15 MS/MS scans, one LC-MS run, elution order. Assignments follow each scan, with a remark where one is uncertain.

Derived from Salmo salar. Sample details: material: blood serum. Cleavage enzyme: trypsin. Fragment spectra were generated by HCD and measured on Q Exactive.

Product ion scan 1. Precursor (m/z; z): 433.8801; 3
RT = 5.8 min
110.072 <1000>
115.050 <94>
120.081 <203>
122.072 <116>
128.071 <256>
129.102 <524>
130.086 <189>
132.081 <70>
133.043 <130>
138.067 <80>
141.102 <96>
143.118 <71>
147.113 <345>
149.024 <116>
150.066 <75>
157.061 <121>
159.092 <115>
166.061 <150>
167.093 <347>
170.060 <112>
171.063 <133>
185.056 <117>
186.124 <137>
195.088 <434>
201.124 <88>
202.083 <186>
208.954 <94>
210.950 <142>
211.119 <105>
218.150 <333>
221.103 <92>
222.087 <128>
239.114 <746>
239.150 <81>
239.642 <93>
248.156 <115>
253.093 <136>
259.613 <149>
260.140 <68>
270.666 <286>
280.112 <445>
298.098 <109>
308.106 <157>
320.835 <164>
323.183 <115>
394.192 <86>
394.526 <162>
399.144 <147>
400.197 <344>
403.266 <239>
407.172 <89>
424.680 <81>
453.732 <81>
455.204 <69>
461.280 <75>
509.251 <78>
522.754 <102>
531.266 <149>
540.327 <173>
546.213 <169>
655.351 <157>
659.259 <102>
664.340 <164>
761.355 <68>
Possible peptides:
* THC(cam)FVDHK(cam)AK: 70%
* something unlisted: 30%
Neutral mass: 1298.618 Da
Assignments: 110.072 imm H, 120.081 imm F, 129.102 y1-H2O, 130.086 y1-NH3, 133.043 imm C(cam), 147.113 y1, 201.124 y2-NH3, 211.119 a2, 218.150 y2, 221.103 b2-H2O, 239.114 b2, 270.666 y4^2+, 399.144 b3, 400.197 y9^3+, 403.266 y3, 407.172 int C(cam)FV, 509.251 int DHK(cam)A, 522.754 y8-NH3^2+, 531.266 y8^2+, 540.327 y4, 546.213 b4, 655.351 y5

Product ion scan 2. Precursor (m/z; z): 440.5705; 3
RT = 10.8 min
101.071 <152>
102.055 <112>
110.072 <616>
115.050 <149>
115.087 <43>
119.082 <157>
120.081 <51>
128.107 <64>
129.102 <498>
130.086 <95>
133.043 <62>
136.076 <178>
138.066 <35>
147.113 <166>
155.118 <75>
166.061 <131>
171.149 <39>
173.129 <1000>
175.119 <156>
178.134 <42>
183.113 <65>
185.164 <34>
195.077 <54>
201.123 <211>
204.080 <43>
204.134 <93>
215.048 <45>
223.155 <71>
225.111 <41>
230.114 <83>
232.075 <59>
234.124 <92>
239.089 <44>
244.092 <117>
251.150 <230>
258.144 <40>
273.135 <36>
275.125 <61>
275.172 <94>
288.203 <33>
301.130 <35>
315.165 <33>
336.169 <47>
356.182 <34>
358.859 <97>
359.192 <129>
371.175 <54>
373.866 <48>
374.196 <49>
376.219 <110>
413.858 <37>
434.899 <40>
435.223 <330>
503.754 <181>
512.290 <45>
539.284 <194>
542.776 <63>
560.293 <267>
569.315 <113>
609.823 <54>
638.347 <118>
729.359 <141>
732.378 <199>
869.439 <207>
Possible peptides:
* TVLHHYSH(cam)LR: 70%
* something unlisted: 30%
Neutral mass: 1318.690 Da
Assignments: 110.072 imm H, 136.076 imm Y, 173.129 a2, 175.119 y1, 183.113 b2-H2O, 201.123 b2, 223.155 int LH-CO, 251.150 int LH, 273.135 int HY-CO, 275.125 int HH, 288.203 y2, 301.130 int HY, 336.169 y7^3+, 373.866 y8^3+, 374.196 y8^3+ isotope, 434.899 prec-NH3^3+, 435.223 y6^2+, 503.754 y7^2+, 560.293 y8^2+, 569.315 y4, 609.823 y9^2+, 732.378 y5, 869.439 y6

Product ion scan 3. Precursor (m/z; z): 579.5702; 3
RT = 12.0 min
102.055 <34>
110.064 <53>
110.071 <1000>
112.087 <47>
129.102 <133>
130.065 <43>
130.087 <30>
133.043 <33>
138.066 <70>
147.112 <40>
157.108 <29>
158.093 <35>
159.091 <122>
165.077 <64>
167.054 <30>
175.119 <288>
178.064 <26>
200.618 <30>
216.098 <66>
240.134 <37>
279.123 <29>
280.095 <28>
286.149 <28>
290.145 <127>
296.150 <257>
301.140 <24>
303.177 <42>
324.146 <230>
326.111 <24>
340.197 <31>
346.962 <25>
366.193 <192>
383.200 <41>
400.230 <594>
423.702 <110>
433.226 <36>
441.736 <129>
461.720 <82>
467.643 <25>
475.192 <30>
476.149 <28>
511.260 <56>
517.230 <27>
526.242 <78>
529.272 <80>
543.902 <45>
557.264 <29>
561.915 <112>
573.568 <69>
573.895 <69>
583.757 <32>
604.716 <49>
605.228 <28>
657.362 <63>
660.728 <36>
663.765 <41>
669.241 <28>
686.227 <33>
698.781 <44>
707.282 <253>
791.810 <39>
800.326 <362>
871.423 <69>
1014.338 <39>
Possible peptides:
* HWSC(cam)DENEKEPGAR plus a sodium ion in place of a proton (+21.982 Da), site not determined: 90%
Taxon: Salmo salar; Neutral mass: 1735.689 Da
Assignments: 102.055 imm E, 110.071 imm H, 112.087 imm R-NH3, 133.043 imm C(cam), 157.108 y1-H2O, 158.093 y1-NH3, 159.091 imm W, 175.119 y1, 200.618 y4^2+, 286.149 y3-NH3, 296.150 a2, 303.177 y3, 324.146 b2, 383.200 y4-NH3, 400.230 y4, 461.720 y8^2+, 511.260 y5-H2O, 517.230 y9-H2O^2+, 526.242 y9^2+, 529.272 y5, 573.568 prec-H2O^3+, 573.895 prec-NH3^3+, 583.757 y10^2+, 604.716 b9^2+, 657.362 y6, 660.728 b10-NH3^2+, 663.765 y11^2+, 669.241 b10^2+, 686.227 b5, 698.781 y12-NH3^2+, 707.282 y12^2+, 791.810 y13-NH3^2+, 800.326 y13^2+

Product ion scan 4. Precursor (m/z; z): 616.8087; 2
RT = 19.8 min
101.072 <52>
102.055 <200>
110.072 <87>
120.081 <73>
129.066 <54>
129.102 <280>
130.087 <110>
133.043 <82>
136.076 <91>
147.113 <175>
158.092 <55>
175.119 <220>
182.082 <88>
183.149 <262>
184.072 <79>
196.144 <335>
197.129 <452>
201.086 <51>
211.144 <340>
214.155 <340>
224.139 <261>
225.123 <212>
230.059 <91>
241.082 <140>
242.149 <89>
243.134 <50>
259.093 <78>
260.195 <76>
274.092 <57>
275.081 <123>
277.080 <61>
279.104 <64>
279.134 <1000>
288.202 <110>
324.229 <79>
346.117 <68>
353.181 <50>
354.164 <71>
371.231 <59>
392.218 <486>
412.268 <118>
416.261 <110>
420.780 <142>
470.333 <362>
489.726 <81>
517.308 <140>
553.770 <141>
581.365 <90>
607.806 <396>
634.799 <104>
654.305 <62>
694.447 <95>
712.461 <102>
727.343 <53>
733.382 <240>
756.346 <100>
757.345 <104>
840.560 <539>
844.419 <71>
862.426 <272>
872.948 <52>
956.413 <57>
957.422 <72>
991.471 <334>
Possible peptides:
* QLEEN(deam)TTQLR: 98%
Monoisotopic mass: 1231.6044 Da; Mass error: -1.3 ppm; Matched intensity: 31%; Backbone bonds with an ion: 7 of 9; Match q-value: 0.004; Taxon: Salmo salar; Neutral mass: 1231.603 Da
Assignments: 101.072 a1, 102.055 imm E, 158.092 y1-NH3, 175.119 y1, 214.155 a2, 224.139 b2-H2O, 225.123 b2-NH3, 242.149 b2, 288.202 y2, 353.181 b3-H2O, 354.164 b3-NH3, 416.261 y3, 517.308 y4, 607.806 prec-H2O^2+, 733.382 y6, 844.419 y7-H2O, 862.426 y7, 991.471 y8

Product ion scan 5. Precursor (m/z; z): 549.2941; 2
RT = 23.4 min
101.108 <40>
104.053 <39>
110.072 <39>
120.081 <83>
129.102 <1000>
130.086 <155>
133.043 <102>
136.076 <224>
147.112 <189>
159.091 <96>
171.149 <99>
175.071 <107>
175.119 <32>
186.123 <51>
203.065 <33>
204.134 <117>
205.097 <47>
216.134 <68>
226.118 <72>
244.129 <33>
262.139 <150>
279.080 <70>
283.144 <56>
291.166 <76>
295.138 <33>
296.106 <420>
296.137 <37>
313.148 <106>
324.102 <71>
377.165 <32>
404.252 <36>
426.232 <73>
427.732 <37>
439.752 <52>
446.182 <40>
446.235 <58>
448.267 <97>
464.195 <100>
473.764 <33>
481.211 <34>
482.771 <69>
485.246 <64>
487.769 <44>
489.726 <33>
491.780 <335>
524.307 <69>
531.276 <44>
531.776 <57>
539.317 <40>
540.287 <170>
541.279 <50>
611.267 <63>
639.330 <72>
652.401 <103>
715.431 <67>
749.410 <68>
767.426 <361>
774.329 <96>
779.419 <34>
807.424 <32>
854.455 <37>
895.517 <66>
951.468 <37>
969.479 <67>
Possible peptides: none found
Neutral mass: 1096.574 Da

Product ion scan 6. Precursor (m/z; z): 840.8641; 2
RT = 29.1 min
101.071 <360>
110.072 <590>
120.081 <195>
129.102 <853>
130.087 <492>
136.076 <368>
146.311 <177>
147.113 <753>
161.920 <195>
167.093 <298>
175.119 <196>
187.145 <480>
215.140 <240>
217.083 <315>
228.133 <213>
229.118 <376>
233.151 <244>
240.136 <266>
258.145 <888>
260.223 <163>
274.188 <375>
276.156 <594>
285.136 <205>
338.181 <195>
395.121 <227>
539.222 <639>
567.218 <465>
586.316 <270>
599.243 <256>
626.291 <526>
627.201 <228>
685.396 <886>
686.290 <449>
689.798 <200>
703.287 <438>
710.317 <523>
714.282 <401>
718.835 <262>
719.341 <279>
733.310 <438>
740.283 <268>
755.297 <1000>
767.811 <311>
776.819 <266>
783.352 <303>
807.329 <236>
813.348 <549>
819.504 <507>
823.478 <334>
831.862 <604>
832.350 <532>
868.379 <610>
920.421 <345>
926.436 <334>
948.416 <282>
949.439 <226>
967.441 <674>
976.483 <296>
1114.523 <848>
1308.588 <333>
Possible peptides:
* DEQGHFVLPC(cam)AEEK plus a sodium ion in place of a proton (+21.982 Da), site not determined: 90%
Taxon: Salmo salar; Neutral mass: 1679.714 Da
Assignments: 101.071 imm Q, 110.072 imm H, 120.081 imm F, 129.102 y1-H2O, 130.087 y1-NH3, 147.113 y1, 217.083 a2, 258.145 y2-H2O, 276.156 y2, 285.136 int HF, 539.222 a5, 567.218 b5, 626.291 y10^2+, 686.290 a6, 703.287 b12^2+, 710.317 y12-NH3^2+, 714.282 b6, 718.835 y12^2+, 719.341 y12^2+ isotope, 755.297 y6, 767.811 b13^2+, 783.352 y13^2+, 813.348 b7, 831.862 prec-H2O^2+, 832.350 prec-NH3^2+, 868.379 y7, 926.436 b8, 949.439 y8-H2O, 967.441 y8, 1114.523 y9, 1308.588 y11

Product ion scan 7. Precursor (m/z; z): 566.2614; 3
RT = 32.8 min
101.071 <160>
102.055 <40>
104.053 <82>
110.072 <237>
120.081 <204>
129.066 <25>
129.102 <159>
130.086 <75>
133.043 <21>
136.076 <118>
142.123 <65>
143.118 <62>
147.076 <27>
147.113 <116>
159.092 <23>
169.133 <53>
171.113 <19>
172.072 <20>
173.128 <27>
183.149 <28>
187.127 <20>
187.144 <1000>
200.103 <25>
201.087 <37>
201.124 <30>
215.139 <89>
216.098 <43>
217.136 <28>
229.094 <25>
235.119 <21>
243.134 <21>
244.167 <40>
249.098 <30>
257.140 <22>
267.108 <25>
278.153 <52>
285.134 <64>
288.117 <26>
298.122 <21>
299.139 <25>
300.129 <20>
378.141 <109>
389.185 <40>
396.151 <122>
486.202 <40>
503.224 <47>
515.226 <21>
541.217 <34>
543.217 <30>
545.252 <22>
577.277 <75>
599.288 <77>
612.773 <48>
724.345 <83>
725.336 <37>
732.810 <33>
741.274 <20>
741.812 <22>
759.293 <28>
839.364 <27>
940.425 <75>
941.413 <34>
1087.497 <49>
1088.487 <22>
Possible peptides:
* TIEEHFTN(deam)FGNQMK: 98%
Monoisotopic mass: 1695.7563 Da; Mass error: +3.6 ppm; Matched intensity: 74%; Backbone bonds with an ion: 9 of 13; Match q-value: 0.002; Taxon: Salmo salar; Neutral mass: 1695.762 Da
Assignments: 101.071 imm Q, 102.055 imm E, 104.053 imm M, 110.072 imm H, 120.081 imm F, 129.102 y1-H2O, 130.086 y1-NH3, 147.113 y1, 172.072 int GN, 187.144 a2, 215.139 b2, 243.134 int IE, 249.098 int EH-H2O, 257.140 int HF-CO, 267.108 int EH, 278.153 y2, 285.134 int HF, 300.129 int GNQ, 378.141 int EEH-H2O, 389.185 y3-NH3, 396.151 int EEH, 503.224 y4-NH3, 515.226 int EHFT, 543.217 int EEHF, 577.277 y5, 612.773 y10^2+, 724.345 y6, 732.810 y12-H2O^2+, 741.812 y12^2+, 839.364 y7, 940.425 y8, 1087.497 y9

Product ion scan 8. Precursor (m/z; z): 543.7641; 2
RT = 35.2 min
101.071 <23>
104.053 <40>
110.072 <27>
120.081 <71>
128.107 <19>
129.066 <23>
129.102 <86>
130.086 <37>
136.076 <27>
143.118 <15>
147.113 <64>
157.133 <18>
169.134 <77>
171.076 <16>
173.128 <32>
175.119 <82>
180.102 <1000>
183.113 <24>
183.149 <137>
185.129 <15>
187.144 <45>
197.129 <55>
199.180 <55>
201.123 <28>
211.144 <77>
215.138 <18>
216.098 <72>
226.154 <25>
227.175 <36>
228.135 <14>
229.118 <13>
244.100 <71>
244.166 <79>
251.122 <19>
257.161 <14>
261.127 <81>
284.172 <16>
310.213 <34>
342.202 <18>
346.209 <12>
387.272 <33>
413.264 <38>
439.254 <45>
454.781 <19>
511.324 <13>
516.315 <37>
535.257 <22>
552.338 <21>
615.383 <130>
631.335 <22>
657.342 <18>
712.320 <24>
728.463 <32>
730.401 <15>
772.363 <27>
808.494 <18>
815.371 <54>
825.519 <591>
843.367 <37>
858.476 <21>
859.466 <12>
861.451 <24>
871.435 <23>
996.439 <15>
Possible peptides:
* TNVDIFMPK plus a sodium ion in place of a proton (+21.982 Da), site not determined: 40%
* something unlisted: 60%
Neutral mass: 1085.514 Da
Assignments: 104.053 imm M, 120.081 imm F, 129.102 y1-H2O, 130.086 y1-NH3, 147.113 y1, 216.098 b2, 226.154 y2-H2O, 244.166 y2, 535.257 prec-NH3^2+, 712.320 b6, 772.363 y6, 815.371 a7, 843.367 b7, 871.435 y7

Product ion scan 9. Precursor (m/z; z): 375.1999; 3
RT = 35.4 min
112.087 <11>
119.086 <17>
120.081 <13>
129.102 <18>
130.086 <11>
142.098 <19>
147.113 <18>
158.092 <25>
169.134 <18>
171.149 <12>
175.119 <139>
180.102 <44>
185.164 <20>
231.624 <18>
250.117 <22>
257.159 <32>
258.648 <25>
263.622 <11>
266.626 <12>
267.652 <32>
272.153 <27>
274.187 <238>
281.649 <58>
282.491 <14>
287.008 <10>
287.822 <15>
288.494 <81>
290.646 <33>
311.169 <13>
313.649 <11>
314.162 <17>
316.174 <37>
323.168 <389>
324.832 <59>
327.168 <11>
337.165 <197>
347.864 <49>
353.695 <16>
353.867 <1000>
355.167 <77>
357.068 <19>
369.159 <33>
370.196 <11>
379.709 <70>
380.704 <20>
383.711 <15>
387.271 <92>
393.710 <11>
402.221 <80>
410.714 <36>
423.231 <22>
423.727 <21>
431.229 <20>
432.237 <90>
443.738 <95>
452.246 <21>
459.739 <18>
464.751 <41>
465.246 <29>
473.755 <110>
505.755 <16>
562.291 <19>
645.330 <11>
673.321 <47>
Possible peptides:
* LM(ox)PIVEIVR and a calcium ion in place of two protons (+37.947 Da), position not fixed by the fragments: 90%
Neutral mass: 1122.578 Da
Assignments: 112.087 imm R-NH3, 158.092 y1-NH3, 175.119 y1, 257.159 y2-NH3, 274.187 y2, 288.494 y7^3+, 327.168 y5^2+, 353.867 prec-CH4SO^3+, 383.711 y6^2+, 387.271 y3, 423.231 y7-H2O^2+, 423.727 y7-NH3^2+, 432.237 y7^2+, 473.755 y8-CH4SO^2+, 505.755 y8^2+, 673.321 b6-CH4SO

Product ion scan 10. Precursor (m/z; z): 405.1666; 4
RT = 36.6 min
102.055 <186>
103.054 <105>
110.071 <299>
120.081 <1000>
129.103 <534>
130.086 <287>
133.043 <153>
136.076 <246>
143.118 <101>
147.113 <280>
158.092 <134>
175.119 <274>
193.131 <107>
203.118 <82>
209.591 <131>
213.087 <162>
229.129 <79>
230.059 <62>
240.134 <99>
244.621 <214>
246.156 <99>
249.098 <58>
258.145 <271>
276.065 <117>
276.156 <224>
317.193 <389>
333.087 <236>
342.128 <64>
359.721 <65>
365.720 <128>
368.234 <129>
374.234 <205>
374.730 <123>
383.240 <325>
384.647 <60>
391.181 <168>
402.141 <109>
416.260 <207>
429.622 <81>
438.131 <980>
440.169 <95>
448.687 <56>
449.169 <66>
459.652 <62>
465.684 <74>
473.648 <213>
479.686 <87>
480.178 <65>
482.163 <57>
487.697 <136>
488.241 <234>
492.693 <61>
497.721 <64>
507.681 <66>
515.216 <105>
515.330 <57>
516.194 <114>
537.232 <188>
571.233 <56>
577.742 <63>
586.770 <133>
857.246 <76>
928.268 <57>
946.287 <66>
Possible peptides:
* C(cam)DGIEFDAIAPDEK with a calcium ion in place of two protons (+37.947 Da); the site is not settled: 90%
Taxon: Salmo salar; Neutral mass: 1616.637 Da
Assignments: 102.055 imm E, 120.081 imm F, 129.103 y1-H2O, 130.086 y1-NH3, 133.043 a1, 147.113 y1, 244.621 y4^2+, 258.145 y2-H2O, 276.065 b2, 276.156 y2, 333.087 b3, 342.128 int PDE, 391.181 y3, 440.169 y8-NH3^2+, 448.687 y8^2+, 488.241 y4, 577.742 y10-H2O^2+, 857.246 b7-H2O, 946.287 b8

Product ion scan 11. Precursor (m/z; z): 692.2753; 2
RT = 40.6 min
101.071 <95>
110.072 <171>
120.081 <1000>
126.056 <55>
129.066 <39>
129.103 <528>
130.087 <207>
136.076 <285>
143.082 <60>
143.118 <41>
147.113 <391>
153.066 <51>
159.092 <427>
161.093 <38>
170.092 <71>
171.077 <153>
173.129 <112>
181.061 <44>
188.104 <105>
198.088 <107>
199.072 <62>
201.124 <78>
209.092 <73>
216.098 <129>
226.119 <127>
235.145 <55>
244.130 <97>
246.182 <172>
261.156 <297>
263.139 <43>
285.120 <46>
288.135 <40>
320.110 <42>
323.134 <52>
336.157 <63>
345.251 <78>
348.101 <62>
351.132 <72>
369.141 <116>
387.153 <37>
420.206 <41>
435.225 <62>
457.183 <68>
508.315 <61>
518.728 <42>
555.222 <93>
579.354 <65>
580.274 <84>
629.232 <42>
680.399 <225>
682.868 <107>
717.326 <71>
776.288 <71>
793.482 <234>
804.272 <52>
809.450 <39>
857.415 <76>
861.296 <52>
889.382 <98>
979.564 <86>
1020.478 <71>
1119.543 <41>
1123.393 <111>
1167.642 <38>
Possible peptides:
* C(pyrocam)GFFGDHGFDNK: 70%
* something unlisted: 30%
Neutral mass: 1382.536 Da
Assignments: 110.072 imm H, 120.081 imm F, 129.103 y1-H2O, 130.087 y1-NH3, 147.113 y1, 244.130 y2-NH3, 261.156 y2, 320.110 a3, 348.101 b3, 457.183 int FGDH, 518.728 y9^2+, 580.274 y5, 717.326 y6, 804.272 b7, 861.296 b8, 889.382 y8, 1123.393 b10

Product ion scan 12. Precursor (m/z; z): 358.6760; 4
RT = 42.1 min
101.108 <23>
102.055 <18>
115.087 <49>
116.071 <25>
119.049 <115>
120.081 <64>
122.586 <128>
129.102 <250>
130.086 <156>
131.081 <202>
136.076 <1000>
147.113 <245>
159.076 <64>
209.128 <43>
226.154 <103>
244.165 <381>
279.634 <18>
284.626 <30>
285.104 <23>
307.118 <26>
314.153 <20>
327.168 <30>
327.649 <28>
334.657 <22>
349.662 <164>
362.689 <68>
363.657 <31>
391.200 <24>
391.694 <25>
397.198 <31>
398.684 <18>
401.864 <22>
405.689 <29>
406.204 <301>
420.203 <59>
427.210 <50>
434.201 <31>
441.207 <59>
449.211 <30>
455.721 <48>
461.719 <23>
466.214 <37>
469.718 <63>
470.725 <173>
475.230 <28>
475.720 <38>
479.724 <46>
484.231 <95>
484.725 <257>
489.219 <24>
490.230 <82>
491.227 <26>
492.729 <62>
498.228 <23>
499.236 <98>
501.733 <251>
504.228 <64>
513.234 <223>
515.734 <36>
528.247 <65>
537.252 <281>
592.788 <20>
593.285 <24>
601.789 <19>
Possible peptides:
* SAAPFTLIEGYPK and a calcium ion in place of two protons (+37.947 Da), position not fixed by the fragments: 90%
Taxon: Salmo salar; Neutral mass: 1430.675 Da
Assignments: 101.108 imm K, 120.081 imm F, 122.586 y2^2+, 129.102 y1-H2O, 130.086 y1-NH3, 131.081 a2, 136.076 imm Y, 147.113 y1, 159.076 b2, 226.154 y2-H2O, 244.165 y2, 307.118 y5-H2O^2+, 327.168 b4, 363.657 y6-H2O^2+, 420.203 y7-H2O^2+, 470.725 y8-H2O^2+, 592.788 y10-H2O^2+, 593.285 y10-H2O^2+ isotope, 601.789 y10^2+

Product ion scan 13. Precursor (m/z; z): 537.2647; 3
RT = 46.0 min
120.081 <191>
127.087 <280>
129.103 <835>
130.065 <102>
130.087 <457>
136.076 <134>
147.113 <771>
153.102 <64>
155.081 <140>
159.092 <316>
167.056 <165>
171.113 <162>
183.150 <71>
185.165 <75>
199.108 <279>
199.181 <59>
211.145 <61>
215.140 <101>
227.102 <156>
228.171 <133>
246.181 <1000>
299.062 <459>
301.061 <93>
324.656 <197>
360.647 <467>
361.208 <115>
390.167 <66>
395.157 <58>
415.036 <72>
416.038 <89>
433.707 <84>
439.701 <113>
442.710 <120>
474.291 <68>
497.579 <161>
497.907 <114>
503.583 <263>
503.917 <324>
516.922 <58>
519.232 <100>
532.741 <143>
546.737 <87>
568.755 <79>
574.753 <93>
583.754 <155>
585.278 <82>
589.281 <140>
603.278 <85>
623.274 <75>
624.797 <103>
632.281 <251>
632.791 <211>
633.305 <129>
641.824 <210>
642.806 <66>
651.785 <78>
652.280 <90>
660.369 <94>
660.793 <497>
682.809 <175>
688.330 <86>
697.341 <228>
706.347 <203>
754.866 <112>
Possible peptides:
* TPELVADSVWIDVK with a calcium ion in place of two protons (+37.947 Da) (unlocalised): 90%
Taxon: Salmo salar; Neutral mass: 1608.772 Da
Assignments: 129.103 y1-H2O, 130.087 y1-NH3, 147.113 y1, 159.092 imm W, 171.113 a2, 199.108 b2, 228.171 y2-H2O, 246.181 y2, 361.208 y3, 474.291 y4, 503.583 y13^3+, 503.917 y13^3+ isotope, 585.278 y10^2+, 633.305 y11-NH3^2+, 641.824 y11^2+, 660.369 y5, 697.341 y12-H2O^2+, 706.347 y12^2+, 754.866 y13^2+

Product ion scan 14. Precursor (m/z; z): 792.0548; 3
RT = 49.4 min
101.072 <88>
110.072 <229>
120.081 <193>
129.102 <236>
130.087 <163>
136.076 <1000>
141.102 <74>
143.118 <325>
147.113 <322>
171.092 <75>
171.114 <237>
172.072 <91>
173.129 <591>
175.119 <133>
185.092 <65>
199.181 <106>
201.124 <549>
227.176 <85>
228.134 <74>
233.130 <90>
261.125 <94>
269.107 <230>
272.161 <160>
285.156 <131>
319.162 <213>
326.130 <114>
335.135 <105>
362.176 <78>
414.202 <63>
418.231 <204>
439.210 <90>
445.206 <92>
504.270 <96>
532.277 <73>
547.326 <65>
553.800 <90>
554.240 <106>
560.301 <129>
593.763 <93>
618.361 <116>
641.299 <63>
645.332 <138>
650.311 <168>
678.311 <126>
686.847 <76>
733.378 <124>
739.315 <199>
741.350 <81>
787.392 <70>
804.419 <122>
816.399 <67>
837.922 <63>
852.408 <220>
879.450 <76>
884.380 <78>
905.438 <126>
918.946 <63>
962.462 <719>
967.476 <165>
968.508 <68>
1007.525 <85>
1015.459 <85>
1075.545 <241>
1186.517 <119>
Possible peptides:
* MHGIN(deam)GQLYGNLLGLNMEVGDK: 98%
Monoisotopic mass: 2373.1457 Da; Mass error: -1.3 ppm; Matched intensity: 61%; Backbone bonds with an ion: 15 of 21; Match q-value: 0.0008; Taxon: Salmo salar; Neutral mass: 2373.143 Da
Assignments: 101.072 imm Q, 110.072 imm H, 129.102 y1-H2O, 130.087 y1-NH3, 136.076 imm Y, 143.118 int GI-CO, 147.113 y1, 171.114 int GI, 172.072 int GN, 199.181 int LL-CO, 227.176 int LL, 228.134 int NL, 269.107 b2, 285.156 int GNL, 319.162 y3, 326.130 b3, 335.135 int YGN, 418.231 y4, 439.210 b4, 554.240 b5, 593.763 b11^2+, 641.299 b12-H2O^2+, 650.311 b12^2+, 678.311 y6, 739.315 b7, 852.408 b8, 905.438 y8, 962.462 y9, 1015.459 b9, 1075.545 y10, 1186.517 b11

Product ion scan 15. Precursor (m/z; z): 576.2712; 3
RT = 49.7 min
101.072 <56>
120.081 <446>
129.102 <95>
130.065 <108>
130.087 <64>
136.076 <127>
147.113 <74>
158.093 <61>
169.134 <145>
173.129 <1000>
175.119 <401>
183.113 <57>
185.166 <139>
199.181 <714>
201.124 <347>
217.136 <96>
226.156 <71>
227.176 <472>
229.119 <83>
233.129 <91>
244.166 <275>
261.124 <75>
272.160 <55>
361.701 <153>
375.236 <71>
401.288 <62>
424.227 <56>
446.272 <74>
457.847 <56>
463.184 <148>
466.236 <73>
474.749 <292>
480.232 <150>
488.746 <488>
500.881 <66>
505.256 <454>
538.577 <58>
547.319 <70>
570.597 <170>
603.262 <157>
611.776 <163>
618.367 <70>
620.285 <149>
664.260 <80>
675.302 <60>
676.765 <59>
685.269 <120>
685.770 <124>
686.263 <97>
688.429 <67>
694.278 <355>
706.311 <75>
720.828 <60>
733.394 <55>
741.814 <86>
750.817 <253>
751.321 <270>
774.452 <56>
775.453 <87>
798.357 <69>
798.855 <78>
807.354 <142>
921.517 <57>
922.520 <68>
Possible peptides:
* LLLPFQPEMDGC(cam)IR with a calcium ion in place of two protons (+37.947 Da) (unlocalised): 90%
Taxon: Salmo salar; Neutral mass: 1725.792 Da
Assignments: 101.072 imm Q, 120.081 imm F, 158.093 y1-NH3, 175.119 y1, 199.181 a2, 227.176 b2, 463.184 y11^3+, 500.881 y12^3+, 505.256 y4, 538.577 y13^3+, 570.597 prec-NH3^3+, 603.262 y5-NH3, 620.285 y5, 685.269 y11-H2O^2+, 685.770 y11-NH3^2+, 694.278 y11^2+, 741.814 y12-H2O^2+, 750.817 y12^2+, 751.321 y6, 798.357 y13-H2O^2+, 798.855 y13-NH3^2+, 807.354 y13^2+